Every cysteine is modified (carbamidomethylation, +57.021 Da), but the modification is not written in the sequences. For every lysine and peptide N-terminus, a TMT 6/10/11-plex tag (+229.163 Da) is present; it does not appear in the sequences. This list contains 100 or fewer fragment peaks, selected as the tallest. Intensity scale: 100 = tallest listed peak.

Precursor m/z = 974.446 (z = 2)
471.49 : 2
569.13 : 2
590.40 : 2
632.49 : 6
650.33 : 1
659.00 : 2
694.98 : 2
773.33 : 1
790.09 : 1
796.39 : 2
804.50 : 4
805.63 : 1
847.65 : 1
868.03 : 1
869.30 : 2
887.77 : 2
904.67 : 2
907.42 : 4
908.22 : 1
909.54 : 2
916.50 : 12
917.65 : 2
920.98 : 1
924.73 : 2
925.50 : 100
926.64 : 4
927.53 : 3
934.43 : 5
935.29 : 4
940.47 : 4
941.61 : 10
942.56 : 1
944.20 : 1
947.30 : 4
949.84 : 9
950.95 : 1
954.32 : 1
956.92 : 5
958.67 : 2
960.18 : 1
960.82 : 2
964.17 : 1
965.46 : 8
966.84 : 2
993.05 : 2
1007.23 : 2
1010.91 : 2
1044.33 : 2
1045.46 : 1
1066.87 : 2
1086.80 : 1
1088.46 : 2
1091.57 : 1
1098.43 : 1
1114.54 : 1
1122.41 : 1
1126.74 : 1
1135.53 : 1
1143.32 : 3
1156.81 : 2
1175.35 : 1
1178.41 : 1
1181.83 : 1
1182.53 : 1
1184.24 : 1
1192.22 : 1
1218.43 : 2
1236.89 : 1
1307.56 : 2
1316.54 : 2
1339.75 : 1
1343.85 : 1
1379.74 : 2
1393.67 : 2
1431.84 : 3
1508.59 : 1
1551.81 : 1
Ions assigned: y6 = 632.49 | y8 = 804.50 | b11 = 1316.54 | b3-H3PO4 = 471.49 | b11-H3PO4 = 1218.43 | a7 = 916.50 | precursor-H3PO4(2+) = 925.50 | precursor-H2O(2+) = 965.46 | y8 M+1 = 805.63
First choice: S(+79.97)GDNSSSSLGDVVTGTR
How sure: confident, 98%
Formula: C71[13C]4H128N22[15N]O35P
Cleavages seen: 2 of 16
Protein match: Voltage-dependent L-type calcium channel subunit beta-1 (Cacnb1, Q8R3Z5)
Position in protein: 186-202
Taxon: Mus musculus
Precursor neutral mass: 1946.877 Da

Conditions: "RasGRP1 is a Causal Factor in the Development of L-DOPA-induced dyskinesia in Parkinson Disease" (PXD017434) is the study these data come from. Source species: Mus musculus. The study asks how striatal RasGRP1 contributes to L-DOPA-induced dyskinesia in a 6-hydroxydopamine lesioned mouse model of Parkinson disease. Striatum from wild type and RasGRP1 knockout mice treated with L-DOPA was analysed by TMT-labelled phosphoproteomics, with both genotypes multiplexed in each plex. The protein sample was treated with trypsin for digestion. These are CID spectra acquired on Orbitrap Fusion. Fragments were measured at unit resolution, so match them within 0.5 m/z.